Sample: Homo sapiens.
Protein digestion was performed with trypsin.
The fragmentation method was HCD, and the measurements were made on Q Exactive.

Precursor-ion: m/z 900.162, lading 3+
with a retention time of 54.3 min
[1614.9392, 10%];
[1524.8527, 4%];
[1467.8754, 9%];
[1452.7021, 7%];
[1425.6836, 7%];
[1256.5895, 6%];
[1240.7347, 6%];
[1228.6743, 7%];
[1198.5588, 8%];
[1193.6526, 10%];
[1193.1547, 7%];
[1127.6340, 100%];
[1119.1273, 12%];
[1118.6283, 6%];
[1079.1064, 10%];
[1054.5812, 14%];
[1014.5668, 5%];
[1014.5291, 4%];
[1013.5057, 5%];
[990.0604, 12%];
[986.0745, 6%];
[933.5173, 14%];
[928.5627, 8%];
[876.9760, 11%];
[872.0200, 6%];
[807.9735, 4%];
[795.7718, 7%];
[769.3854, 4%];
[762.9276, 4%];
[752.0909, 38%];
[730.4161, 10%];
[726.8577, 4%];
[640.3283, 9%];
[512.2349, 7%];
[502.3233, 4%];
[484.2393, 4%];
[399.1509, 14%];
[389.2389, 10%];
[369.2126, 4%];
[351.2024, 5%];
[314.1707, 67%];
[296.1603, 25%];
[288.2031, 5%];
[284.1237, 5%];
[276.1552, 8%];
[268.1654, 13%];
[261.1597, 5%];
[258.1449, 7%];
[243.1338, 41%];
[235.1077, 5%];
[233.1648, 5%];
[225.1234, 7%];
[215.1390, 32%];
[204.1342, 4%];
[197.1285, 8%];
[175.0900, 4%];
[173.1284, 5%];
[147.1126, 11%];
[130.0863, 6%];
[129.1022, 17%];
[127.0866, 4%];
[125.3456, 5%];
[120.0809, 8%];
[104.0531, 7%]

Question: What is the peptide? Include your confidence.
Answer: {"ELAMPGEDLKFNLILRQPMILEK": "99%"}

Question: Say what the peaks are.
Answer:
1127.6340  y19 2+
314.1707  b3
243.1338  b2
215.1390  a2
296.1603  b3-H2O
129.1022  y1-H2O
399.1509  internal PGED
1119.1273  y19-NH3 2+
147.1126  y1
1193.6526  y20 2+ 13C
1079.1064  y18 2+
389.2389  y3
730.4161  y6
1614.9392  y13
640.3283  internal PGEDLK
1467.8754  y12
928.5627  y15 2+
276.1552  y2
120.0809  imm. F
1228.6743  y21 2+
795.7718  y20 3+
104.0531  imm. M
258.1449  y2-H2O
512.2349  internal PGEDL
1193.1547  y20 2+
225.1234  b2-H2O
1118.6283  y19-H2O 2+
986.0745  y16 2+
130.0863  y1-NH3
1240.7347  y10
872.0200  y14 2+
284.1237  internal PGE
1014.5668  y8
807.9735  y13 2+
502.3233  y4